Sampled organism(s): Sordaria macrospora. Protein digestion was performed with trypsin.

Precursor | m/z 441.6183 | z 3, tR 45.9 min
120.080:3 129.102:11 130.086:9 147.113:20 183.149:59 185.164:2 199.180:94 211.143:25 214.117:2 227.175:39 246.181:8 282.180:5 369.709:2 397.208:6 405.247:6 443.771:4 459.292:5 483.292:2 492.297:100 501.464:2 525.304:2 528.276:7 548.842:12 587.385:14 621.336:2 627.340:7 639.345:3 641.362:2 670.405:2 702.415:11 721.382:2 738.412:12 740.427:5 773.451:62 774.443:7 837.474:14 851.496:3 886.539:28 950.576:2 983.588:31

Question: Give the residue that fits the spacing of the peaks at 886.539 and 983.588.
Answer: The residue matching the gap of 97.049 is proline (P), residue mass 97.053.

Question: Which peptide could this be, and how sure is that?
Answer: IIIPIADKNVVK (0.99)

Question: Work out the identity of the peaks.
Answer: {"y1-H2O+": 129.102, "y1-NH3+": 130.086, "y1+": 147.113, "int IP-CO": 183.149, "a2+": 199.180, "int IP": 211.143, "int NV": 214.117, "b2+": 227.175, "y2+": 246.181, "int PIA": 282.180, "int PIAD": 397.208, "y8++": 443.771, "y4+": 459.292, "y9-H2O++": 483.292, "y9++": 492.297, "int PIADK": 525.304, "y10++": 548.842, "y5+": 587.385, "int PIADKN": 639.345, "y6+": 702.415, "y7+": 773.451, "y8+": 886.539, "y9+": 983.588}

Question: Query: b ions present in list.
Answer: b2.

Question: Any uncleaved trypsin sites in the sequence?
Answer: Number missed: 1, directly after K8.

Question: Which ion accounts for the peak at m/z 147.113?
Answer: The peak at m/z 147.113 is the ion y1+, which here means the last residue (K), charge 1+.